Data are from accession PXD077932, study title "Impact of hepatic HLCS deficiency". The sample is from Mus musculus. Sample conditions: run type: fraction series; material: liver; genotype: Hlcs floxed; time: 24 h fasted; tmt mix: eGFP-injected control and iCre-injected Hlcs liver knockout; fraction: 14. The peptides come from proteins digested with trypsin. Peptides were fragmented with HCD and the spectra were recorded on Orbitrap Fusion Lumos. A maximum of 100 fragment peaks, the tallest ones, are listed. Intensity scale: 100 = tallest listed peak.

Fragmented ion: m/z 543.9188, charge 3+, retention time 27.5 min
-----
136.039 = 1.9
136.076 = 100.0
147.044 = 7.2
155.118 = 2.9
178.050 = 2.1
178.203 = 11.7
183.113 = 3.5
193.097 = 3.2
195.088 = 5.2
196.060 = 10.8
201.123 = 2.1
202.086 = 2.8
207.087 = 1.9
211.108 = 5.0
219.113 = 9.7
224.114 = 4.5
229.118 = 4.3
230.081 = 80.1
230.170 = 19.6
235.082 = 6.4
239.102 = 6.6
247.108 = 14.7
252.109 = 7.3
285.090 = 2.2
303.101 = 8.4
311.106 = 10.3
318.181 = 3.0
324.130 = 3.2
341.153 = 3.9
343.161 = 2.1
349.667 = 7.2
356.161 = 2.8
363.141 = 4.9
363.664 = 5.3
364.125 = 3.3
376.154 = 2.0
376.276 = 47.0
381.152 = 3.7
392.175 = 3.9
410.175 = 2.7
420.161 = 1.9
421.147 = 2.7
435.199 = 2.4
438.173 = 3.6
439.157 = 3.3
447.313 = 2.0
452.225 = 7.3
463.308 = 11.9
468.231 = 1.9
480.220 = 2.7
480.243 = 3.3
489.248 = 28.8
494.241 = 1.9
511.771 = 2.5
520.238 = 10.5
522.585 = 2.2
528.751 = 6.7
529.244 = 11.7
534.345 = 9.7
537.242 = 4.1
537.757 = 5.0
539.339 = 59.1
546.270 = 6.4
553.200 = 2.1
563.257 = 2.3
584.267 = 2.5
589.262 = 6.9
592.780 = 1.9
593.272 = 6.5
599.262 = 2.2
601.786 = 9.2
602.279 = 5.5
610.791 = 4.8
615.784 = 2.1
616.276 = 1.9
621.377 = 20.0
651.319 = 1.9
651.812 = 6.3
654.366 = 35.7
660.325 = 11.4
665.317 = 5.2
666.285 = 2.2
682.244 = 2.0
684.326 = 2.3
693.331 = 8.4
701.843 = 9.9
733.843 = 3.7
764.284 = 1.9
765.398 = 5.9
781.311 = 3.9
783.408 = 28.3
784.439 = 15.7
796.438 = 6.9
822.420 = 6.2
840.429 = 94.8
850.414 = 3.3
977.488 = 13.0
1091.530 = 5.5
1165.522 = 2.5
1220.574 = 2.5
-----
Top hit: YM[Oxidation]VENHGEDYK[TMT6plex] - firm
PTMs: oxidation on M2 and a TMT 6/10/11-plex tag on K11
Precursor error: +0.1 ppm
Backbone bonds with an ion: 10 of 10
Source protein: Nucleolar protein 16 (Nop16, Q9CPT5)
Species: Mus musculus
Observed mass: 1628.735 Da
Order taken from the database: none
Ion assignments:
136.076 → Imm-Y
195.088 → internal HG
201.123 → internal VE-CO
211.108 → internal VE-H2O
224.114 → internal NH-CO
229.118 → internal VE
230.170 → intact tag
247.108 → b2-CH4SO
252.109 → internal NH
311.106 → b2
324.130 → internal HGE
343.161 → internal VEN
363.141 → internal ENH-H2O
376.154 → internal M[Oxidation]VE
376.276 → y1
381.152 → internal ENH
410.175 → b3
438.173 → internal ENHG
439.157 → internal HGED
480.220 → internal VENH
480.243 → y6-H2O 2+
489.248 → y6 2+
522.585 → prec-CH4SO 3+
537.757 → y7-NH3 2+
539.339 → y2
546.270 → y7 2+
589.262 → b5-CH4SO
601.786 → y8-H2O 2+
602.279 → y8-NH3 2+
610.791 → y8 2+
651.319 → y9-H2O 2+
651.812 → y9-NH3 2+
654.366 → y3
660.325 → y9 2+
701.843 → y10-CH4SO 2+
733.843 → y10 2+
765.398 → y4-H2O
783.408 → y4
822.420 → y5-H2O
840.429 → y5
977.488 → y6
1091.530 → y7
1220.574 → y8